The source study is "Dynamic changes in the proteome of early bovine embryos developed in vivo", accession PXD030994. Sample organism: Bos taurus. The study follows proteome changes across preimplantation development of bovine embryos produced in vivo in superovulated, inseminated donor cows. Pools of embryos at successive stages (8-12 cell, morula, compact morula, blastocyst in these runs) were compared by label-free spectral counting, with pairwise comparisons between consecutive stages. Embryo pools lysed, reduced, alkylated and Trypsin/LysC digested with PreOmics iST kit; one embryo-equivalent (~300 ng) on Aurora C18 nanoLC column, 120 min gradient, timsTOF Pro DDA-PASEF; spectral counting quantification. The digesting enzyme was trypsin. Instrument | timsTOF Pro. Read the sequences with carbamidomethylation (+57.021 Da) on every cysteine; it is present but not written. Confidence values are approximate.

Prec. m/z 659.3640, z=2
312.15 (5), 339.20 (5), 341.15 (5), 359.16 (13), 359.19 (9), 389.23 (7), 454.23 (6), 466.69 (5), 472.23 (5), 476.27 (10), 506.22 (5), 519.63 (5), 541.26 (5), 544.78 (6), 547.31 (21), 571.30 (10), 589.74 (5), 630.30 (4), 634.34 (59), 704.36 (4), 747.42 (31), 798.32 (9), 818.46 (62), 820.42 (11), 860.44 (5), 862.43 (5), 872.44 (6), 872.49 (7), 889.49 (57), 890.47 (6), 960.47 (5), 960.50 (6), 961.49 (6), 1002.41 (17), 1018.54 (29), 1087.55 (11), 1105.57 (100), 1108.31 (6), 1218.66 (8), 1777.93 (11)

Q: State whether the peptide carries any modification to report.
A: No, nothing to report.

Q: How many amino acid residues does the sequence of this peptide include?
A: A total of 13 residues.

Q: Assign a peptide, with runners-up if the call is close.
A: {"VLSEAAISASLEK": 0.99}

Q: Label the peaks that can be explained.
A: 389.23 -> y(3), 476.27 -> y(4), 547.31 -> y(5), 634.34 -> y(6), 747.42 -> y(7), 818.46 -> y(8), 889.49 -> y(9), 1018.54 -> y(10), 1105.57 -> y(11), 1218.66 -> y(12), 571.30 -> b(6), 1087.55 -> y(11)-H2O, 544.78 -> y(11)-NH3++, 359.16 -> internal-SEAA, 359.19 -> internal-ISAS